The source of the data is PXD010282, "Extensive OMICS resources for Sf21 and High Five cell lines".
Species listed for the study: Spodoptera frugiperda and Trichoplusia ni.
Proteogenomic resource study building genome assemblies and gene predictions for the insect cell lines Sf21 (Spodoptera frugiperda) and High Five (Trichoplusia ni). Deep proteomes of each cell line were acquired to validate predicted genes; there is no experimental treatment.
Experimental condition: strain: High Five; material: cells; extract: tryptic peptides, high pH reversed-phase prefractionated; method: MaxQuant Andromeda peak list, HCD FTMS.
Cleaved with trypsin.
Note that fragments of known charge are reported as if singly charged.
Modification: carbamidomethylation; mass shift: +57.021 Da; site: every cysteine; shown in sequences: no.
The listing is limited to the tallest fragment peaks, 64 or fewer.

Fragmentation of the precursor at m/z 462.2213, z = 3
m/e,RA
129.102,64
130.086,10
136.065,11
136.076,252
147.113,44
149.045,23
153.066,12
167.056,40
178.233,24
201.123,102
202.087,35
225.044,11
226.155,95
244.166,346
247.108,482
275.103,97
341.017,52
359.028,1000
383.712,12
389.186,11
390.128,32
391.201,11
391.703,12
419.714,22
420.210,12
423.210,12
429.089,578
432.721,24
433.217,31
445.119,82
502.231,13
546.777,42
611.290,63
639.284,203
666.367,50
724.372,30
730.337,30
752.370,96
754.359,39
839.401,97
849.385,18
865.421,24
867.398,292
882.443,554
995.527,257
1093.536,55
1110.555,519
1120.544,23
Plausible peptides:
1. [-17.0265]-QYDITDREHPK [very high, 99%]
Monoisotopic mass: 1383.6419 Da
Precursor mass error: +0.1 ppm
Matched intensity: 50%
Cleavages seen: 7 of 10
Taxon: Trichoplusia ni
Neutral mass: 1383.642 Da
Fragment assignments: 129.102 = y1-H2O+ | 130.086 = y1-NH3+ | 136.076 = imm Y | 147.113 = y1+ | 226.155 = y2-H2O+ | 244.166 = y2+ | 247.108 = a2+ | 275.103 = b2+ | 390.128 = b3+ | 391.201 = y6++ | 423.210 = internal REH | 432.721 = y7-H2O++ | 546.777 = y9-H2O++ | 666.367 = y5+ | 865.421 = y7-NH3+ | 882.443 = y7+ | 995.527 = y8+ | 1093.536 = y9-NH3+ | 1110.555 = y9+